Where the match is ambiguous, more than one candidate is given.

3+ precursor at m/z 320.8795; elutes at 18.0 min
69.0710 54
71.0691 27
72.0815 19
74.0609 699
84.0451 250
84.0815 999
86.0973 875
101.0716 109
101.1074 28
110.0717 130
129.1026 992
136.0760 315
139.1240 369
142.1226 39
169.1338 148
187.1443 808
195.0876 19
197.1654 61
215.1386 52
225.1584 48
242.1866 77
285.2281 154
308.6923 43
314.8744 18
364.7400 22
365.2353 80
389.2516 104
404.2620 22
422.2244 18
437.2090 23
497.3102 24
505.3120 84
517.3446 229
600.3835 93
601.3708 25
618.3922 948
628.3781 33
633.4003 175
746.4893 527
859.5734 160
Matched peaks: 389.2516 -> y(3) +RTI | 517.3446 -> y(4) +K | 618.3922 -> y(5) +T | 746.4893 -> y(6) +K | 859.5734 -> y(7) +I | 215.1386 -> b(2) +TI | 364.7400 -> b(6) 2+ | 600.3835 -> y(5)-H2O | 601.3708 -> y(5)-NH3 | 365.2353 -> y(6)-NH3 2+ | 74.0609 -> a(1) | 187.1443 -> a(2) | 314.8744 -> precursor-H2O 3+ | 242.1866 -> int IK | 84.0815 -> immonium K-NH3 | 86.0973 -> immonium L/I | 101.1074 -> immonium K
Potential peptides:
  TIKTKRTI (confident)
PTMs: none
Molecular formula: C42H81N13O12
Precursor mass error: +4.1 ppm
Share of listed intensity explained: 65%
Cleavages seen: 6 of 7
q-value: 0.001
Order not shown by the fragments: T7-I8

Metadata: This sample is of Homo sapiens origin. Sample conditions: extract: MHC class I immunoprecipitated peptides. Which protease was used? None; the peptides were measured undigested. Spectra from orbitrap.